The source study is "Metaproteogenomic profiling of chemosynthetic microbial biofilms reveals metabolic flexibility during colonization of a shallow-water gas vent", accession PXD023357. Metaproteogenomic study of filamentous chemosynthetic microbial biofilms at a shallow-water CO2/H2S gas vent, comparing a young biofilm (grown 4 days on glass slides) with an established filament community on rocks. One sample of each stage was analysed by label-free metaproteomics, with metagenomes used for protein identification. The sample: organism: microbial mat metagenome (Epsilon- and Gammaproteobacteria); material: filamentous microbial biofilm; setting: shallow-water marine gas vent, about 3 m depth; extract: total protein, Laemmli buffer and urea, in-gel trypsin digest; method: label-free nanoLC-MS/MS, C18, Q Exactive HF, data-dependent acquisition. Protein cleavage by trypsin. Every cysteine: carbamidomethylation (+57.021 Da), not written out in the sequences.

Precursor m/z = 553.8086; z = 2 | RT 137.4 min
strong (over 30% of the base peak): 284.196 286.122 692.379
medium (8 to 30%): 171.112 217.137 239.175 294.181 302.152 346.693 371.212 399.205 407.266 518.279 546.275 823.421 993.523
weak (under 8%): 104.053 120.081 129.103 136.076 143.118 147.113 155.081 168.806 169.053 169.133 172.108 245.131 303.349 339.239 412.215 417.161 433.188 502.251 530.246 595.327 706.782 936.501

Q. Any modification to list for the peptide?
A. None to report.

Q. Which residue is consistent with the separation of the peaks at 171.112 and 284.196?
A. The distance between the peaks is 113.084, which fits the residue mass of leucine or isoleucine (L/I), 113.084.

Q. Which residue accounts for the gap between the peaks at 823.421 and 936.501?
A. Gap of 113.080 observed, consistent with residue mass 113.084 for leucine or isoleucine (L/I).

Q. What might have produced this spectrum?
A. IGIMPGMIFK
How sure: secure

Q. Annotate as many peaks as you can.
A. 104.053 immonium M, 120.081 immonium F, 129.103 y1-18, 143.118 a2, 147.113 y1, 155.081 internal PG, 171.112 b2, 217.137 internal IM-28, 245.131 internal IM, 284.196 b3, 286.122 internal MPG, 294.181 y2, 302.152 internal GIM, 346.693 y6(2+), 399.205 internal GIMP, 407.266 y3, 412.215 y7(2+), 417.161 internal MPGM, 546.275 internal PGMIF, 595.327 y5, 692.379 y6, 823.421 y7, 936.501 y8, 993.523 y9

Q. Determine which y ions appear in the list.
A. y1, y2, y3, y5, y6, y7, y8 and y9.

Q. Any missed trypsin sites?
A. No missed cleavages.